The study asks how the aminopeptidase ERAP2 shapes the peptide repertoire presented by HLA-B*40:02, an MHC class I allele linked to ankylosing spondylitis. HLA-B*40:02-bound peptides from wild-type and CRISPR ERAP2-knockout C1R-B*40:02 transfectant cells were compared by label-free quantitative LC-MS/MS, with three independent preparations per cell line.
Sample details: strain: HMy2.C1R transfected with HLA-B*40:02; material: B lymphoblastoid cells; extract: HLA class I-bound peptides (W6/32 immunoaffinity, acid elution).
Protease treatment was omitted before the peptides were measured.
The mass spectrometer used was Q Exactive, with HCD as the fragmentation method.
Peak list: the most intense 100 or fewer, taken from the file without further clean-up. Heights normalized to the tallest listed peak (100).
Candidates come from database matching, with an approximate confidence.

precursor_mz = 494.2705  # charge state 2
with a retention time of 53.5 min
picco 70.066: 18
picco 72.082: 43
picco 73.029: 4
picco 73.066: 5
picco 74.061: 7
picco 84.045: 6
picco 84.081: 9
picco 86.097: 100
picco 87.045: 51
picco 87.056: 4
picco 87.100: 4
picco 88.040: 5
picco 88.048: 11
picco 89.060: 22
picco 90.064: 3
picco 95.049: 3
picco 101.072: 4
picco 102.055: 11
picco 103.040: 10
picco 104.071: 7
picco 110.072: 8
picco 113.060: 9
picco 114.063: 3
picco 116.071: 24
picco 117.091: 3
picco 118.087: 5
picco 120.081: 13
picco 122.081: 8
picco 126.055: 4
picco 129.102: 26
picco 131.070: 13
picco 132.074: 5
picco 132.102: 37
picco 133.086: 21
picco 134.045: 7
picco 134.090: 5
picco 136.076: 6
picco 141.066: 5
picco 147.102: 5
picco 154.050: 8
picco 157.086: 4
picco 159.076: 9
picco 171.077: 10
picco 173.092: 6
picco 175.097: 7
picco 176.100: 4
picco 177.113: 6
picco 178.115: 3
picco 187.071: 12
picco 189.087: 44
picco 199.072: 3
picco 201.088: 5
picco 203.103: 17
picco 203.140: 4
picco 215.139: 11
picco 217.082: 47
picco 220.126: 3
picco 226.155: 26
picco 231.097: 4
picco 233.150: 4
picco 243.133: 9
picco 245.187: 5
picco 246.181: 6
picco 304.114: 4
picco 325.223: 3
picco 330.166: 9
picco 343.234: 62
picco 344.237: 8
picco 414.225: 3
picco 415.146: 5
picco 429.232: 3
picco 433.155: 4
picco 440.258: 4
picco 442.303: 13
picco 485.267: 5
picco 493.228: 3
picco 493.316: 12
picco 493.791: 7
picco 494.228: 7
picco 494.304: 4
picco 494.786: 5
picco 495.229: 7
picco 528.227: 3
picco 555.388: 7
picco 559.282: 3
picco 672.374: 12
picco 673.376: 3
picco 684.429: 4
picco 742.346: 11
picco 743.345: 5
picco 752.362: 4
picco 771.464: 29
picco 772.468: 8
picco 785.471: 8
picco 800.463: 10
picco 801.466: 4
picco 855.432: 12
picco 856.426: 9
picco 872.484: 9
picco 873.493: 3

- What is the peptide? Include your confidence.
  SESEIVPKV 99%

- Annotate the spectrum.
  70.066  imm P
72.082  imm V
84.045  imm E-H2O
84.081  imm K-NH3
86.097  imm L/I
87.100  imm L/I M+1
102.055  imm E
118.087  y1
189.087  a2
199.072  b2-H2O
217.082  b2
246.181  y2
304.114  b3
325.223  y3-H2O
330.166  int(SEI)
343.234  y3
344.237  y3 M+1
415.146  b4-H2O
429.232  int(SEIV)
433.155  b4
442.303  y4
485.267  p-H2O²⁺
528.227  b5-H2O
555.388  y5
684.429  y6
771.464  y7
772.468  y7 M+1

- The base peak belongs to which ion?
  The ion observed at m/z 86.097 is imm L/I. It represents the immonium ion of leucine or isoleucine.

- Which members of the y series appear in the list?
  y1, y2, y3, y4, y5, y6 and y7.

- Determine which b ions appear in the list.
  b2, b3 and b4.

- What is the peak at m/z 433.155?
  Ion b4 is the peak at m/z 433.155: the first 4 residues (SESE), charge 1+.